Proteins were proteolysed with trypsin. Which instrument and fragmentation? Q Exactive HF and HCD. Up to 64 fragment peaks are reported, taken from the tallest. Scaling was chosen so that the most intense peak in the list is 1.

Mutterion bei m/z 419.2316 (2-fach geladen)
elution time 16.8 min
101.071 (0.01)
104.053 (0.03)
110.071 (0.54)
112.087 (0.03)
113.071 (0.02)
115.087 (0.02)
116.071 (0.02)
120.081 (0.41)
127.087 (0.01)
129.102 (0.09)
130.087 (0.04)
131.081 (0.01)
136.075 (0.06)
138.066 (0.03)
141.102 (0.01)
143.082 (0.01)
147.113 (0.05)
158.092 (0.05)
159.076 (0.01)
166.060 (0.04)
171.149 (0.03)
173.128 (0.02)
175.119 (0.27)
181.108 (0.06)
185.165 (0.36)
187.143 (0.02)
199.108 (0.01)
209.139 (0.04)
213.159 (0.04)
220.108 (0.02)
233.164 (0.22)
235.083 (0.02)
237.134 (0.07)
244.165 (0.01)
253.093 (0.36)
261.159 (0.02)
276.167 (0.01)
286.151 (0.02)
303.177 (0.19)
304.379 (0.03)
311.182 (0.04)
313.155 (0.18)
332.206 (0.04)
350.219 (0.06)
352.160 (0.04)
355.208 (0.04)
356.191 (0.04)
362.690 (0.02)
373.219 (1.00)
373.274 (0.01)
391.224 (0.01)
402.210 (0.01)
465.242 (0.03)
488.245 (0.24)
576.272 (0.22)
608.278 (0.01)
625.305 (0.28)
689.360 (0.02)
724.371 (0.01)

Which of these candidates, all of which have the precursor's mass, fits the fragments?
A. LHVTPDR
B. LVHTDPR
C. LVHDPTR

Choice C, LVHDPTR.

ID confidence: 0.99
Ions assigned:
110.071,Imm-H
112.087,Imm-R-NH3
158.092,y1-NH3
175.119,y1
185.165,a2
199.108,PT internal
209.139,VH-CO internal
213.159,b2
237.134,VH internal
253.093,HD internal
276.167,y2
313.155,y5++
332.206,b3-H2O
350.219,b3
352.160,VHD internal
355.208,y3-H2O
356.191,y3-NH3
362.690,y6++
373.219,y3
465.242,b4
488.245,y4
608.278,y5-NH3
625.305,y5
724.371,y6